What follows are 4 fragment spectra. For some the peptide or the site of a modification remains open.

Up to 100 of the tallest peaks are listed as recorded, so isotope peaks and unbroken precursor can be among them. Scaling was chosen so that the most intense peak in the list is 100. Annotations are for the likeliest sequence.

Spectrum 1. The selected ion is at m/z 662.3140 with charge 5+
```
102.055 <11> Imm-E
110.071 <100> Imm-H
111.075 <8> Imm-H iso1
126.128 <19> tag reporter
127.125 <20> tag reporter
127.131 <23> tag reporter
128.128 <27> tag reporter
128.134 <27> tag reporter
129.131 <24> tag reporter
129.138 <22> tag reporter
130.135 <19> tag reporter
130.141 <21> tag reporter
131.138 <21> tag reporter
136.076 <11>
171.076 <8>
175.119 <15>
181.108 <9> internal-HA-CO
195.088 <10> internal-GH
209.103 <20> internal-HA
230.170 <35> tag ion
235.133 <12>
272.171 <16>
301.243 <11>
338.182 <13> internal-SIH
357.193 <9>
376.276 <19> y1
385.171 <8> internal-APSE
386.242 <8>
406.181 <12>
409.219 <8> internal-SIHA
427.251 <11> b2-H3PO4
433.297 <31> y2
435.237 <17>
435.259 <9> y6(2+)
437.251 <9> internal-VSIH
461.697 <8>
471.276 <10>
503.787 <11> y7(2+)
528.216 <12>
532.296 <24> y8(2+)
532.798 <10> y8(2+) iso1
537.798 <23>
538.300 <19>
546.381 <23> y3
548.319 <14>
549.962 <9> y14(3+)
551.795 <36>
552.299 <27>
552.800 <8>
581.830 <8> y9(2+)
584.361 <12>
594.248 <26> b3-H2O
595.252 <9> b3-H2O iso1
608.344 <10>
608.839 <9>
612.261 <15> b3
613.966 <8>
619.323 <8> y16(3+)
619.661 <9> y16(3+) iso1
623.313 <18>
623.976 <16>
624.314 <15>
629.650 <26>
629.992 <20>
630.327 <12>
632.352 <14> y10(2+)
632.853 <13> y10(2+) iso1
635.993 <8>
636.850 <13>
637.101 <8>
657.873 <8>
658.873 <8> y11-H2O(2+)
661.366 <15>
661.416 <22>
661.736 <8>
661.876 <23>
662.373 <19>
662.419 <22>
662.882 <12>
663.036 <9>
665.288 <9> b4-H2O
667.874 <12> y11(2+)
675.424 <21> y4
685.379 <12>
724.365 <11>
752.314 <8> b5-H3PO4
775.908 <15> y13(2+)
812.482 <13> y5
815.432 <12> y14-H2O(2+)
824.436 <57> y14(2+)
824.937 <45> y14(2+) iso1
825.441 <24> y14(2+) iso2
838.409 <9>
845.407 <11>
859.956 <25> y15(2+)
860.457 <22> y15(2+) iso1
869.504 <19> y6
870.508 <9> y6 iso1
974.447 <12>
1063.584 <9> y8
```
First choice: [+229.1629]-S[+79.9663]QSAS[+79.9663]STDVSIHAPSEATVGHGHELGK[+229.1629], probability 0.60; or [+229.1629]-S[+79.9663]QSASS[+79.9663]TDVSIHAPSEATVGHGHELGK[+229.1629], probability 0.15; or [+229.1629]-S[+79.9663]QS[+79.9663]ASSTDVSIHAPSEATVGHGHELGK[+229.1629], probability 0.10; or [+229.1629]-S[+79.9663]QSASST[+79.9663]DVSIHAPSEATVGHGHELGK[+229.1629], probability 0.05

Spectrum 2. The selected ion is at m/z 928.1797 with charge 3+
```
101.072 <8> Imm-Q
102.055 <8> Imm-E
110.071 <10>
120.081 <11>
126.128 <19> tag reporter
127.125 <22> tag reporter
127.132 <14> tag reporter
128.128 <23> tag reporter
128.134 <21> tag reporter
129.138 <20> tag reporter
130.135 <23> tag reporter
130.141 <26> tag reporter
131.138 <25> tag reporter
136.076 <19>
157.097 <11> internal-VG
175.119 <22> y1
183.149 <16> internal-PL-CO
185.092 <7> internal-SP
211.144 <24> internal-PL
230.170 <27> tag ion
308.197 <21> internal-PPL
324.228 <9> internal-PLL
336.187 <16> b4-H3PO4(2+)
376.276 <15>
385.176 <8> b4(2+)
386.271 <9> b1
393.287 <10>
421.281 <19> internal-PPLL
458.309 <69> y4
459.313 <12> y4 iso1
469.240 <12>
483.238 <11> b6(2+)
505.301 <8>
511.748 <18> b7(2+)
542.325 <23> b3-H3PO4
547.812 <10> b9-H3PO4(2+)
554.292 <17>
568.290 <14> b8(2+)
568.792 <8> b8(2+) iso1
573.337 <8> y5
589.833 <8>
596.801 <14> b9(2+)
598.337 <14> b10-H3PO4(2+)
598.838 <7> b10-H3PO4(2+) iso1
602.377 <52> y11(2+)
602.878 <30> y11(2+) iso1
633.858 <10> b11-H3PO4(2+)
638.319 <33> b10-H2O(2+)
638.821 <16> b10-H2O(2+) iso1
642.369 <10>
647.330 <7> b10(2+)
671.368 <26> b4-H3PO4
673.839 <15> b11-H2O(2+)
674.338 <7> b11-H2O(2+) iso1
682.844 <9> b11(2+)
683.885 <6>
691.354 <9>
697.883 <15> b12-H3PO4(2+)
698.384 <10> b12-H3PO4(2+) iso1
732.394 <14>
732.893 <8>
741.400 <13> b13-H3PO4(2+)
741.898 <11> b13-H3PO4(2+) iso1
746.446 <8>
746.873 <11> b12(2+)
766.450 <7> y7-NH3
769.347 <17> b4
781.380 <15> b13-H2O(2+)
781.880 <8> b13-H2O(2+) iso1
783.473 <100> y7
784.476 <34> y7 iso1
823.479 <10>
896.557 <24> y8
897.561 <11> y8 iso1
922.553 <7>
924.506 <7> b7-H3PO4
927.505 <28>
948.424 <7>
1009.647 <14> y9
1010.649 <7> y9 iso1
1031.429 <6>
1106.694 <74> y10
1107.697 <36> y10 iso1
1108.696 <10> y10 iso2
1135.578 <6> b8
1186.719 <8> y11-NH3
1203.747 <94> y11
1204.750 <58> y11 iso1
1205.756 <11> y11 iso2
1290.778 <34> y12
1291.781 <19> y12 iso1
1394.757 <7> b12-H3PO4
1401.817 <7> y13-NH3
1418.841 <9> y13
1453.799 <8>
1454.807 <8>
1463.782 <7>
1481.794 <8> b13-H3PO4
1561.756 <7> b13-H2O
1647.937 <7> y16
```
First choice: [+229.1629]-RSS[+79.9663]EPVGLGTAQSPPLLPLDLGIR, probability 0.50; or [+229.1629]-RS[+79.9663]SEPVGLGTAQSPPLLPLDLGIR, probability 0.50
Protein match: FH2 domain-containing protein 1 (Fhdc1, D3ZL83); Protein positions: 642-665

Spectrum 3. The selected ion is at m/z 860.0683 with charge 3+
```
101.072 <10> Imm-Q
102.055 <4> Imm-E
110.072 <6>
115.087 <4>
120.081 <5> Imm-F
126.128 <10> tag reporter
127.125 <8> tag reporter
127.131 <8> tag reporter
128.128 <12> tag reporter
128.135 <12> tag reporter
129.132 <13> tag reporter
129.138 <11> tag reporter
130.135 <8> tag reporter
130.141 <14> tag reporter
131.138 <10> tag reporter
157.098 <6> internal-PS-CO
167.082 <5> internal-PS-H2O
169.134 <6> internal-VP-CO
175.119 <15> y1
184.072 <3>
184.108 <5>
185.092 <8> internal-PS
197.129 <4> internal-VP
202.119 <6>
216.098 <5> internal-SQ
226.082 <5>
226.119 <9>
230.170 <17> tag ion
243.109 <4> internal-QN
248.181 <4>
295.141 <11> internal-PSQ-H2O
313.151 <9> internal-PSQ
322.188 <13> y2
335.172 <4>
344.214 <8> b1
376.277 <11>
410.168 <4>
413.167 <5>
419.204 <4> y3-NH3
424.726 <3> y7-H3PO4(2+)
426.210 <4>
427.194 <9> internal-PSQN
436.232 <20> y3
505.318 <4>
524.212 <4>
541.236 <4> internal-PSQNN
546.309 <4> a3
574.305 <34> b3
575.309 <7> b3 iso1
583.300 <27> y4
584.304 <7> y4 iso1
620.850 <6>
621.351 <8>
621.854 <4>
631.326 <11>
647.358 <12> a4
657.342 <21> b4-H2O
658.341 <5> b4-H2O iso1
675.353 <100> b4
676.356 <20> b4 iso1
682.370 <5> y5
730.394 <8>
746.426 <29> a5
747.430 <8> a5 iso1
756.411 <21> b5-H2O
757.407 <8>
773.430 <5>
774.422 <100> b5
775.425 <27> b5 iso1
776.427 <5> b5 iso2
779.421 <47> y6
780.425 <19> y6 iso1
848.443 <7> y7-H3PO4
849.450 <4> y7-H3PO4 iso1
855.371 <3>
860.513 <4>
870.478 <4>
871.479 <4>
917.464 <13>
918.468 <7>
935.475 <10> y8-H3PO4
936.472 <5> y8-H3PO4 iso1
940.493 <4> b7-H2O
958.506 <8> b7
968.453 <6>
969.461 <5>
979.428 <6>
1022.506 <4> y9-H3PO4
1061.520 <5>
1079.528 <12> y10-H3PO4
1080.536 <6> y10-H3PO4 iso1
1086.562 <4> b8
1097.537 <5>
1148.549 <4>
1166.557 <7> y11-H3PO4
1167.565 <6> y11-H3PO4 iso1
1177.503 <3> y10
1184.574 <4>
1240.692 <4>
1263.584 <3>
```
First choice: [+229.1629]-NTETVPSQNNSGSSS[+79.9663]PVFNFR, probability 0.98
Modified residues: a TMT 6/10/11-plex tag on the N-terminus and phosphorylation on S15; Elemental formula: C103[13C]4H166N30[15N]O41P; Theoretical neutral mass: 2577.1700 Da; Protein match: Calmodulin regulated spectrin-associated protein family, member 3 (Camsap3, A0A8I6AHT4); Protein positions: 365-385

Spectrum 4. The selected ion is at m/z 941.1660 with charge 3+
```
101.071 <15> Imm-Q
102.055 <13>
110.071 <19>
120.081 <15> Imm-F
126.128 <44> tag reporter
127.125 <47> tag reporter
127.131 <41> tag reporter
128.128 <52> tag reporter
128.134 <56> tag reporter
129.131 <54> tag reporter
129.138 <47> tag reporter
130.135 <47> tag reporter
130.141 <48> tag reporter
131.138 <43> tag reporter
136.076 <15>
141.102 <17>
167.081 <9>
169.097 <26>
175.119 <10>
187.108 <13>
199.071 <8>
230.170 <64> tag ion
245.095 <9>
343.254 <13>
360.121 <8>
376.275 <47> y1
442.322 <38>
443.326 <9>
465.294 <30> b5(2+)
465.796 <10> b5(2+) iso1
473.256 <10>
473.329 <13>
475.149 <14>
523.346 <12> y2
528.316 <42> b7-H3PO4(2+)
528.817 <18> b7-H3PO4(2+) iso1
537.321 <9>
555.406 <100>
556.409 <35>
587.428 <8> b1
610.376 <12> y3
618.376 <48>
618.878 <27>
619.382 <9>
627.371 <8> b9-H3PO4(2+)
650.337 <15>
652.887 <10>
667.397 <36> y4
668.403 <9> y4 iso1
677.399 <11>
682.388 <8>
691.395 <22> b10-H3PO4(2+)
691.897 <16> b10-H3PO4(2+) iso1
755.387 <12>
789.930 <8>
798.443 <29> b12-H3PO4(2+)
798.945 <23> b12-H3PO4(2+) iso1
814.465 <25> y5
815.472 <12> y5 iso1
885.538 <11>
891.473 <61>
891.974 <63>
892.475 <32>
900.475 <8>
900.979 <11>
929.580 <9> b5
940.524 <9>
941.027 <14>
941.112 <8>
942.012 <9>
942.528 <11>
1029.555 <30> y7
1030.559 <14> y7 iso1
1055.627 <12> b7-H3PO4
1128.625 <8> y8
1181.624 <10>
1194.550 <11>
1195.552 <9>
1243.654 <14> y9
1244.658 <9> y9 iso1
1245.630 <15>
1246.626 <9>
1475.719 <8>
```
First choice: [+229.1629]-K[+229.1629]LGGDGS[+79.9663]PTQVDVSQFGSFK[+229.1629], probability 0.98
Modified residues: a TMT 6/10/11-plex tag on the N-terminus, a TMT 6/10/11-plex tag on K1, phosphorylation on S7 and a TMT 6/10/11-plex tag on K20; Elemental formula: C114[13C]12H201N27[15N]3O40P; Theoretical neutral mass: 2820.4668 Da; Protein match: Microtubule-associated protein 1B (Map1b, P15205); Protein positions: 1488-1507

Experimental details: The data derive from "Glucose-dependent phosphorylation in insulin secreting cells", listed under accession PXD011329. Biological source: Rattus norvegicus. Proteins were subjected to digestion with trypsin. The instrument was LTQ Orbitrap Elite.